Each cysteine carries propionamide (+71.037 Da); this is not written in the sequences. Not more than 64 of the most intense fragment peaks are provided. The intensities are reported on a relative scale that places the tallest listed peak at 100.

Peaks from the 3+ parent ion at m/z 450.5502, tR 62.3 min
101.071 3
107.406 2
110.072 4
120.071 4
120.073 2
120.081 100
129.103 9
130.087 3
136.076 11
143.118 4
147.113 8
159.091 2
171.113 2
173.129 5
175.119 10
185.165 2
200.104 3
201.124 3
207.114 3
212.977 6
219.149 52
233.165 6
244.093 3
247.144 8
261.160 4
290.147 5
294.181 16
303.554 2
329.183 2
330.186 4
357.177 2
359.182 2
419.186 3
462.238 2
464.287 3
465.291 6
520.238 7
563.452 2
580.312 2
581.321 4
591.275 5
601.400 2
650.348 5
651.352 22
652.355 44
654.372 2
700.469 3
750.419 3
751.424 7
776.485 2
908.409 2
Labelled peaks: {"y_1": 175.119, "y_2": 290.147, "y_3": 419.186, "y_4": 520.238, "y_5": 591.275, "b_2": 261.160, "y_8-18": 908.409, "a_2": 233.165, "immonium F": 120.081, "immonium Y": 136.076}
Ranked matches:
#1 LFYSTFATEDR (prob. 99%)
Chemical formula: C62H88N14O20
Monoisotopic mass: 1348.6299 Da
Share of listed intensity explained: 36%
Bond coverage: 6 of 10
Stretches of unproven order: L1-F2, Y3-F6

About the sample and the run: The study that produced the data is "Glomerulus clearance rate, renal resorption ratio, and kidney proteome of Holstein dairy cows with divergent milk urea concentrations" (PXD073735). The sample under study is from Bos taurus. Proteolytic enzyme: trypsin. The measurements were made on Q Exactive HF.